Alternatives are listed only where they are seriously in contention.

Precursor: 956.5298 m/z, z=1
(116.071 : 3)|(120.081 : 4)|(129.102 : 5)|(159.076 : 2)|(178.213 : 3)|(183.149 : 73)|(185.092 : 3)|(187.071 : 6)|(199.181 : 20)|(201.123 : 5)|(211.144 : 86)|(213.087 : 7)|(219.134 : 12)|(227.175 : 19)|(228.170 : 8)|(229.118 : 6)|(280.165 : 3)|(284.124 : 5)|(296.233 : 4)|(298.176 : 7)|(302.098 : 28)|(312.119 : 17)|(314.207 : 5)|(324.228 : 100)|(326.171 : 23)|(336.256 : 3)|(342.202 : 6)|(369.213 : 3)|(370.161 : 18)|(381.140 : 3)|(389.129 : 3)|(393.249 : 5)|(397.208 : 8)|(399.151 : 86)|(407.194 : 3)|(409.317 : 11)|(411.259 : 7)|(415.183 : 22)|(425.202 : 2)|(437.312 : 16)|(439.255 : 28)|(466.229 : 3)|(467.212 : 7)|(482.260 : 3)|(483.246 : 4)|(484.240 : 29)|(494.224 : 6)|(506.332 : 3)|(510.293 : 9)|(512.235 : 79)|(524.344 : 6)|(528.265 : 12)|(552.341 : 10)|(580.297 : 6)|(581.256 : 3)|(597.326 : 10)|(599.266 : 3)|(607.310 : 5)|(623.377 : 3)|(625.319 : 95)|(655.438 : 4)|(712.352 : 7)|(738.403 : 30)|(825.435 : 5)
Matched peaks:
324.228  internal PIL
625.319  b6
399.151  b4
512.235  b5
738.403  b7
484.240  a5
439.255  internal DPIL
302.098  b3
326.171  internal DPI
437.312  internal PILI
219.134  y2
597.326  a6
397.208  internal ADPI
494.224  b5-H2O
524.344  internal PILIS
187.071  b2
607.310  b6-H2O
201.123  y2-H2O
314.207  y3-H2O
825.435  b8
284.124  internal ADP
655.438  y6
381.140  b4-H2O
159.076  a2
Best candidate: DADPILISL
Confidence: 0.99
Competing matches: none close
Modifications: none | Theoretical neutral mass: 955.5226 Da | Mass error: -0.1 ppm | Bonds covered: 7 of 8 | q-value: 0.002 | Species: Homo sapiens | Precursor neutral mass: 955.523 Da | Residues whose order the peaks leave open: D1-A2

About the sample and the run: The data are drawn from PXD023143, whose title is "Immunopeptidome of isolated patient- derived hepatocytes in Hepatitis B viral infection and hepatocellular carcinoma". Origin (species): Homo sapiens. The sample: extract: HLA-I bound peptides (immunoprecipitation). The peptides went into the measurement without being digested by a protease. Instrument: Orbitrap Fusion Lumos; fragmentation: HCD.